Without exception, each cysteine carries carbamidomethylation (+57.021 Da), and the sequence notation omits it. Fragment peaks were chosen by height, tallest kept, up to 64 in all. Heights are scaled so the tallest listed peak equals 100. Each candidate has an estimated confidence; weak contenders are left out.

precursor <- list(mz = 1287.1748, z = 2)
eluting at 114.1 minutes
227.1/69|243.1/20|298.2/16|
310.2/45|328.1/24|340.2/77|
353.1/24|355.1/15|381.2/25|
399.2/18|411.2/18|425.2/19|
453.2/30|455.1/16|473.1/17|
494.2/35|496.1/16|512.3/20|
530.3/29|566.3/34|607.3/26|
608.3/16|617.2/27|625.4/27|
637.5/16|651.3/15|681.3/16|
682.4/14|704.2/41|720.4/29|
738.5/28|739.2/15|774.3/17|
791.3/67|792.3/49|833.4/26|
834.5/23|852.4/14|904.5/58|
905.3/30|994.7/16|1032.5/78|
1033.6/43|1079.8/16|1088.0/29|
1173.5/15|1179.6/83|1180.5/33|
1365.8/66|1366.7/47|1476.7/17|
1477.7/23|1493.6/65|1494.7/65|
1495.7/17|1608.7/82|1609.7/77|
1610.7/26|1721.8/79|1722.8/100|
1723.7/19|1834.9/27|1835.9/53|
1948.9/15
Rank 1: LLTAPELILDQWFQLSSSGPNSR picked at isotope +1
P(correct): 70%
Close rivals: LLTAPELILDQ[+0.9840]WFQLSSSGPNSR, probability 10%; LLTAPELILDQWFQ[+0.9840]LSSSGPNSR, probability 10%
Source protein: Extended synaptotagmin-1 (ESYT1, Q9BSJ8) | Organism: Homo sapiens | Precursor neutral mass: 2572.335 Da (M+1 peak)
What each peak is for the leading candidate:
ion	m/z
y_15 iso1	1722.8
y_11	1179.6
y_14	1608.7
y_15	1721.8
y_10	1032.5
y_14 iso1	1609.7
b_2	227.1
y_8	791.3
y_12	1365.8
y_13	1493.6
y_13 iso1	1494.7
y_9	904.5
y_12 iso1	1366.7
b_3-H2O	310.2
y_10 iso1	1033.6
y_7	704.2
y_11 iso1	1180.5
y_9 iso1	905.3
b_7-H2O	720.4
y_5	530.3
b_7	738.5
b_6	625.4
y_6	617.2
y_16	1834.9
b_6-H2O	607.3
b_8-H2O	833.4
b_4-H2O	381.2
b_3	328.1
y_5-H2O	512.3
b_4	399.2
y_13-NH3	1476.7
y_4	473.1
y_8-NH3	774.3
b_10	1079.8
y_21^2	1173.5
y_15-H2O^2	852.4

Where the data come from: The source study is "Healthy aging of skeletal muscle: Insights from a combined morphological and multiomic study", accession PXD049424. Origin (species): Homo sapiens. The protease here was trypsin. Recorded with HCD fragmentation (instrument: Orbitrap Fusion Lumos). Fragment tolerance: 0.5 m/z.